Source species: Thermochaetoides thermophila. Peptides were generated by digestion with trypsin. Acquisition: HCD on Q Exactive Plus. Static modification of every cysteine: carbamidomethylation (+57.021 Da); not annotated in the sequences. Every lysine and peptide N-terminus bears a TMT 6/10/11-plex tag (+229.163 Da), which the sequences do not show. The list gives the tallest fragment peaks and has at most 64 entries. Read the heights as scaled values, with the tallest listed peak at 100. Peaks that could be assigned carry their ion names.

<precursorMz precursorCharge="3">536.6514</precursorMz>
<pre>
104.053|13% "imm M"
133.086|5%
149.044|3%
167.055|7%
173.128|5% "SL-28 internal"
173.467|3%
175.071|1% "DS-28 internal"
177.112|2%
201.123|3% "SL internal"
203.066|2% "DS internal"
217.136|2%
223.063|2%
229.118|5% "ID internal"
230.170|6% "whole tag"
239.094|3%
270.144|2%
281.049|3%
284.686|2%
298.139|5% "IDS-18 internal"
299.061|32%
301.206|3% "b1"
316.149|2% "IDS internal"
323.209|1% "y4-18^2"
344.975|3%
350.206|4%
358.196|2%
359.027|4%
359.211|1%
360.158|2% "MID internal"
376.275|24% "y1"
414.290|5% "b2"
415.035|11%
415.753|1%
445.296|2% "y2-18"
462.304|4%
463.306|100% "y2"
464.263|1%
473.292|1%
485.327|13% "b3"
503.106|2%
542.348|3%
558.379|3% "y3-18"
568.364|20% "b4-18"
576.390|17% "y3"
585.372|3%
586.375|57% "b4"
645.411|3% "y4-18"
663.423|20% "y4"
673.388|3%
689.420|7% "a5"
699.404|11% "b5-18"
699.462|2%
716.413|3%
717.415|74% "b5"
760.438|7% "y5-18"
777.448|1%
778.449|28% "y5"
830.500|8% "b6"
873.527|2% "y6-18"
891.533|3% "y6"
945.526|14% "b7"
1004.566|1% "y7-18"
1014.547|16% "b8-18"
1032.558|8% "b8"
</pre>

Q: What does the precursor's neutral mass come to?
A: Using (m/z − 1.00728) × 3, the mass is 1606.932 Da.

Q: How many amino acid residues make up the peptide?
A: A total of 11 residues.

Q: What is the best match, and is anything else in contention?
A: ALATMIDSLSK (0.99)

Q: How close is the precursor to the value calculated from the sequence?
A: Against the calculated m/z of 536.6529, the error is -2.9 ppm.

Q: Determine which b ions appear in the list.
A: b1, b2, b3, b4, b5, b6, b7 and b8.

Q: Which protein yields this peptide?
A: Mediator of RNA polymerase II transcription subunit 4 (MED4, G0S7Z4, Chaetomium thermophilum), residues 15 to 25.

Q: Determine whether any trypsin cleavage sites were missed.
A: No, none.